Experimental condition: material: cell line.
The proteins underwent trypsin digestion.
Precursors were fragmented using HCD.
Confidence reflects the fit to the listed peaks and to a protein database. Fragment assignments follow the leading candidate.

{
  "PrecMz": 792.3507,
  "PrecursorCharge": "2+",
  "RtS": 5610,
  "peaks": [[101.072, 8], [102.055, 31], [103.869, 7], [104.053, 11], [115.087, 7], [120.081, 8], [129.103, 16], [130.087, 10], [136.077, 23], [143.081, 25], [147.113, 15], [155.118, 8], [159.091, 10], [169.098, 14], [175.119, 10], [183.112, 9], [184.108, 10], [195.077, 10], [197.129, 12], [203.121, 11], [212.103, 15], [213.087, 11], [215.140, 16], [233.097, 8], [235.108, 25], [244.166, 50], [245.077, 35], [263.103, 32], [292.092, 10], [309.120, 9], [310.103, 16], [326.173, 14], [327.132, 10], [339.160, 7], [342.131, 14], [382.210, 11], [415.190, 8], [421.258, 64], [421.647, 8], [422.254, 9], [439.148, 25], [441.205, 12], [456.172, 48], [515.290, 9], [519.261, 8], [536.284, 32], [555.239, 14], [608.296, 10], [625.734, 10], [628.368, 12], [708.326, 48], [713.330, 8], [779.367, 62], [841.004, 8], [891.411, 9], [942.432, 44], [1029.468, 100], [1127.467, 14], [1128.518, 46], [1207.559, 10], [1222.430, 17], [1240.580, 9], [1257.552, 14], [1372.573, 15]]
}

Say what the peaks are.
102.06 is immonium E; 120.08 is immonium F; 136.08 is immonium Y; 175.12 is y1; 184.11 is a2; 195.08 is b2-NH3; 212.10 is b2; 213.09 is internal-PD; 235.11 is internal-YA; 245.08 is internal-DE; 263.10 is internal-N(deam)F; 309.12 is b3-H2O; 310.10 is b3-NH3; 327.13 is b3; 342.13 is internal-PDE; 421.26 is y3; 439.15 is b4-NH3; 456.17 is b4; 519.26 is y4-NH3; 536.28 is y4; 555.24 is b5; 708.33 is y6; 779.37 is y7; 942.43 is y8; 1029.47 is y9; 1128.52 is y10; 1257.55 is y11

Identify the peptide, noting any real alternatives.
NPDEVSYAGDN(deam)FVR (prob. 99%)

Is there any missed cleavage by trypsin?
Zero missed sites.

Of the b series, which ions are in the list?
b2, b3, b4 and b5.

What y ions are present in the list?
y1, y3, y4, y6, y7, y8, y9, y10 and y11.

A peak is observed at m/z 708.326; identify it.
The peak at m/z 708.326 is the ion y6, which here means the last 6 residues (GDNFVR), charge 1+.